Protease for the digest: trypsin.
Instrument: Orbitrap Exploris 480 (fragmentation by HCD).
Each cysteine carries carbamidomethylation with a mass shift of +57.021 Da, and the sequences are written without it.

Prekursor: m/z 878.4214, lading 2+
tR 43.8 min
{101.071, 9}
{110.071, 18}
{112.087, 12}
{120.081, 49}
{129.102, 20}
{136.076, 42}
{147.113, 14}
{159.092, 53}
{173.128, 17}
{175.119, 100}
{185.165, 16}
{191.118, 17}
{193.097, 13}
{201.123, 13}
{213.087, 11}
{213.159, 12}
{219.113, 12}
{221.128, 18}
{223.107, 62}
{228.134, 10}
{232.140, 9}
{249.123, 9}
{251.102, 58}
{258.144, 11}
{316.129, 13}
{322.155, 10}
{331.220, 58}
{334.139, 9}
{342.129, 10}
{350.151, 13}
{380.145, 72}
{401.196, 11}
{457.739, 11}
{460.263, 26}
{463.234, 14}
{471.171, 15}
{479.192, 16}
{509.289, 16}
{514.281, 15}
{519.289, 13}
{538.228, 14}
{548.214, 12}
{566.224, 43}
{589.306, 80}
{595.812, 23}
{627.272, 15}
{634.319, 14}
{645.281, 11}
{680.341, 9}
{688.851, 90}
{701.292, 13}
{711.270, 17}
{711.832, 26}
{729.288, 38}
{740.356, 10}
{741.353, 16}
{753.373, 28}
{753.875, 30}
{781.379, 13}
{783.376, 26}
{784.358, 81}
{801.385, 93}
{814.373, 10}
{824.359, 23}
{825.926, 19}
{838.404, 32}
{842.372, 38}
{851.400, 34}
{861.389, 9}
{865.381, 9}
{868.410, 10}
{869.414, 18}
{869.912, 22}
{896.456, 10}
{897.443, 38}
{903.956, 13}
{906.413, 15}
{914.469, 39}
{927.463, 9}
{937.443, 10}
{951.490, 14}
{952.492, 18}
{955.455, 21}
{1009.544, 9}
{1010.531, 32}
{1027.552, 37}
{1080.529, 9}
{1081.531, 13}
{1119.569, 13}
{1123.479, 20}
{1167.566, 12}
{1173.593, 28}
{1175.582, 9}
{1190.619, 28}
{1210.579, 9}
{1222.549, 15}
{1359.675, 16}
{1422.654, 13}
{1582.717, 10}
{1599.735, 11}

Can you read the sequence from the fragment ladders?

Precursor m/z 878.4214 at 2+ works out to 1754.828 Da neutral mass.

y ladder, read from the C-terminal end, beginning with water plus a proton (19.018):
y1 175.119: +156.101 = R
y2 331.220: +156.101 = R
y3 460.263: +129.043 = E
y4 589.306: +129.043 = E
y6 801.385: +212.079 = a gap, perhaps D + P
y7 914.469: +113.084 = L/I
y8 1027.552: +113.083 = L/I
y9 1190.619: +163.067 = Y
MH+ exceeds the last y ion by 565.22, corresponding to residues not identified by this step

Reading the b ions from the N-terminus, with a proton (1.007) as the start:
b2 251.102: +250.095 = a gap, perhaps S + Y
b3 380.145: +129.043 = E
b4 566.224: +186.079 = W
b5 729.288: +163.064 = Y
b6 842.372: +113.084 = L/I
b7 955.455: +113.083 = L/I

Putting the steps together: [gap 250.095]EWYLL[gap 212.079]EERR. This is not a full sequence. L stands for leucine or isoleucine, which have the same mass.

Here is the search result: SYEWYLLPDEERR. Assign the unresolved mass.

- SY: calculated 250.095, observed 250.095
- PD: calculated 212.080, observed 212.079
Total: 1754.826 Da calculated, 1754.828 Da from the precursor.

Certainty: 99%
Fragment annotation: y1 at 175.12, y6 at 801.39, y10++ at 688.85, y6-NH3 at 784.36, y4 at 589.31, b3 at 380.15, a2 at 223.11, y2 at 331.22, b2 at 251.10, immonium W at 159.09, b4 at 566.22, immonium Y at 136.08, y7 at 914.47, b5 at 729.29, y7-NH3 at 897.44, b6 at 842.37, y8 at 1027.55, y8-NH3 at 1010.53, y11++ isotope at 753.88, y9-NH3 at 1173.59, y11++ at 753.37, y9 at 1190.62, y3 at 460.26, y6-H2O at 783.38, y9++ at 595.81, b6-H2O at 824.36, prec-NH3++ at 869.91, b7 at 955.46, prec-H2O++ at 869.41, y10-NH3 at 1359.68, int(YEW) at 479.19, y8++ at 514.28, int(PDEER) at 627.27, int(PDEE) at 471.17, int(WYL) at 463.23, a4 at 538.23, int(EW) at 316.13, int(WY) at 350.15, a5 at 701.29, immonium R-NH3 at 112.09, b4-H2O at 548.21, int(PD) at 213.09, y6++ at 401.20, y7++ at 457.74, b7-H2O at 937.44, a6 at 814.37, y7-H2O at 896.46, int(WY-CO) at 322.16, int(PDE) at 342.13, y10-NH3++ at 680.34, y8-H2O at 1009.54, a7 at 927.46